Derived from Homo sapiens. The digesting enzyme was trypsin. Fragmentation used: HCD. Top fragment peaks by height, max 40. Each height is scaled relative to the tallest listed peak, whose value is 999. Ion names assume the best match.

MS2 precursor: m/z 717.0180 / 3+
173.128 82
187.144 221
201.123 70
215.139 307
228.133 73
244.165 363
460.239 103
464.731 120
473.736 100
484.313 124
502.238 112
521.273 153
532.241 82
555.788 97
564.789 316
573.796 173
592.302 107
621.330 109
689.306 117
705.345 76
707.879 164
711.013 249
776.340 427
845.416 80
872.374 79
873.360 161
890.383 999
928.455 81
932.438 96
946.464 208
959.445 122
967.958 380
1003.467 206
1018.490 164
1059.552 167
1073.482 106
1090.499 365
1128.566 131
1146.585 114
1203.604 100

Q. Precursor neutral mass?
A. (m/z − 1.00728) × 3 = 2148.032 Da.

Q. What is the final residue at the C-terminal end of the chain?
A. K, lysine.

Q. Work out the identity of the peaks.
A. 244.165: y2, 460.239: y4, 689.306: y6, 776.340: y7, 890.383: y8, 1003.467: y9, 502.238: y9²⁺, 1090.499: y10, 932.438: y17²⁺, 967.958: y18²⁺, 1018.490: y19²⁺, 215.139: b2, 532.241: b5, 845.416: b8, 946.464: b9, 473.736: b9²⁺, 1059.552: b10, 1146.585: b11, 573.796: b11²⁺, 872.374: y8-H2O, 873.360: y8-NH3, 1073.482: y10-NH3, 959.445: y18-NH3²⁺, 928.455: b9-H2O, 464.731: b9-H2O²⁺, 521.273: b10-H2O²⁺, 1128.566: b11-H2O, 564.789: b11-H2O²⁺, 621.330: b12-H2O²⁺, 187.144: a2, 711.013: precursor-H2O³⁺, 173.128: int. LS-CO, 201.123: int. LS, 228.133: int. LN

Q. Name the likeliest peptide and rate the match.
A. ITADMKNATLSLNSNDSEPK
Probability correct: 99%

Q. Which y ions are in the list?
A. y2, y4, y6, y7, y8, y9, y10, y17, y18 and y19.

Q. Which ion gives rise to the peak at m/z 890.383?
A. Ion y8 is the peak at m/z 890.383: the last 8 residues (NSNDSEPK), charge 1+.

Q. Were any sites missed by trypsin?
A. 1, after K6.